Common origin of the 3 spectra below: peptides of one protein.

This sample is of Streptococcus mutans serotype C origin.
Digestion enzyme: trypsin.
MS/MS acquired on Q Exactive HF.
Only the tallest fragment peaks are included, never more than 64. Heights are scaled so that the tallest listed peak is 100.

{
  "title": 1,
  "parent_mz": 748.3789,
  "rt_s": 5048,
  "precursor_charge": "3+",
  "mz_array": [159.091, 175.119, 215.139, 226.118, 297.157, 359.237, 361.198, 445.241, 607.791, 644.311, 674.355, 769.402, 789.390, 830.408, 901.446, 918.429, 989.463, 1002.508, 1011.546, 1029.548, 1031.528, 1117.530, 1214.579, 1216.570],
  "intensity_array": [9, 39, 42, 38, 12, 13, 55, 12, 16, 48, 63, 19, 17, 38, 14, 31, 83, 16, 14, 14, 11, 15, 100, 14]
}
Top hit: ELFKNHFIPQAEDWEALR (0.99)
Explained peaks: immonium W = 159.091, y1+ = 175.119, a2+ = 215.139, internal PQ = 226.118, internal PQA = 297.157, y3+ = 359.237, y10++ = 607.791, y5+ = 674.355, b6+ = 769.402, y6+ = 789.390, y7+ = 918.429, y8+ = 989.463, b8-H2O+ = 1011.546, b8+ = 1029.548, y9+ = 1117.530, y10+ = 1214.579

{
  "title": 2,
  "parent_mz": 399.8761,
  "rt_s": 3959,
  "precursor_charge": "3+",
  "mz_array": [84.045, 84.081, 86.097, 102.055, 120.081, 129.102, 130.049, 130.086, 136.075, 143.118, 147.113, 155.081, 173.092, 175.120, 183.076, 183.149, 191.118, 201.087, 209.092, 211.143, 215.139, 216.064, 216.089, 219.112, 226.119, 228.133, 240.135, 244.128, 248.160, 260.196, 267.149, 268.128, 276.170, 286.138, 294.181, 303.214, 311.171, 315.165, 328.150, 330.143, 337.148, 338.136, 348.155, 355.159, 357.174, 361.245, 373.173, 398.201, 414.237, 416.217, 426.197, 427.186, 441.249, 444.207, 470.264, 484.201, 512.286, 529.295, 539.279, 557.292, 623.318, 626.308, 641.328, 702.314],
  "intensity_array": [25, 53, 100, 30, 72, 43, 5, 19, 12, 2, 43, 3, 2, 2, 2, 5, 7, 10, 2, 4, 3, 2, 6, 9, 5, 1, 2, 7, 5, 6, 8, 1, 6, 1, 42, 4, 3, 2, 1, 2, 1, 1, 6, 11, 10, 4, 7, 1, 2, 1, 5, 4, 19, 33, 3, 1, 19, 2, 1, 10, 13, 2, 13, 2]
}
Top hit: DKEALEAFFK (0.99)
Explained peaks: immonium E-H2O = 84.045, immonium K-NH3 = 84.081, immonium L/I = 86.097, immonium E = 102.055, immonium F = 120.081, y1-H2O+ = 129.102, y1-NH3+ = 130.086, y1+ = 147.113, internal EA-CO = 173.092, internal EA-H2O = 183.076, internal AF-CO = 191.118, internal EA = 201.087, internal AF = 219.112, b2-H2O+ = 226.119, b2+ = 244.128, y2-H2O+ = 276.170, y2+ = 294.181, internal EAF-H2O = 330.143, internal EAF = 348.155, b3-H2O+ = 355.159, b3+ = 373.173, b4-H2O+ = 426.197, b4-NH3+ = 427.186, y3+ = 441.249, b4+ = 444.207, y4+ = 512.286, a5+ = 529.295, b5-H2O+ = 539.279, b5+ = 557.292, y5-H2O+ = 623.318, y5+ = 641.328

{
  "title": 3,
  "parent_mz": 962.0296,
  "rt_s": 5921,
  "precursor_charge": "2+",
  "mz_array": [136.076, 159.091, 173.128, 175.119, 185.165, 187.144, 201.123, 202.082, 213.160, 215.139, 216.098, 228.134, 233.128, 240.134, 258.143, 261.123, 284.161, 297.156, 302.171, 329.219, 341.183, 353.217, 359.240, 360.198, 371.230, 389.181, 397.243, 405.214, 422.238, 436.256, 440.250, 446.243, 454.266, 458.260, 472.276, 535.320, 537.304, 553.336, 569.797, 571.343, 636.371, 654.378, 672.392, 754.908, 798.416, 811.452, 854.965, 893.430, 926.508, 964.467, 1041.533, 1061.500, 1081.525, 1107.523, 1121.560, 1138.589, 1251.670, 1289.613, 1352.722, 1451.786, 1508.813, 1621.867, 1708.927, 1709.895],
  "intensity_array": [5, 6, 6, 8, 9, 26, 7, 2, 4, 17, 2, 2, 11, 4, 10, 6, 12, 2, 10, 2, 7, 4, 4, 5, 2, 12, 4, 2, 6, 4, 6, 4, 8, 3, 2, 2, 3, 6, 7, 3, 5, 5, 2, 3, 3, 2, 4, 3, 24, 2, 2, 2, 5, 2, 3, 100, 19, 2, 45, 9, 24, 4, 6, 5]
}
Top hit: TLSLGVTIPDKFYELAR (0.99)
Explained peaks: immonium Y = 136.076, internal LS-CO = 173.128, y1+ = 175.119, a2+ = 187.144, internal LS = 201.123, b2+ = 215.139, internal SLG-H2O = 240.134, internal SLG = 258.143, b3-H2O+ = 284.161, b3+ = 302.171, internal PDK = 341.183, y3+ = 359.240, internal LSLG = 371.230, b4-H2O+ = 397.243, b5-H2O+ = 454.266, b5+ = 472.276, b6-H2O+ = 553.336, y9++ = 569.797, b6+ = 571.343, b7-H2O+ = 654.378, b7+ = 672.392, y13++ = 754.908, y6+ = 798.416, y14++ = 811.452, y15++ = 854.965, y7+ = 926.508, y8+ = 1041.533, y9-NH3+ = 1121.560, y9+ = 1138.589, y10+ = 1251.670, y11+ = 1352.722, y12+ = 1451.786, y13+ = 1508.813, y15+ = 1708.927

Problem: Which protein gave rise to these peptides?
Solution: Ribonucleoside-diphosphate reductase (nrdE, A0AAX1K5T3).

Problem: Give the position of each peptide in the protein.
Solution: DKEALEAFFK (31-40), TLSLGVTIPDKFYELAR (279-295), ELFKNHFIPQAEDWEALR (545-562).

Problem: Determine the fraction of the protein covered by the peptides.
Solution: Of the 719 residues in the protein, the peptides cover 45, or 6%.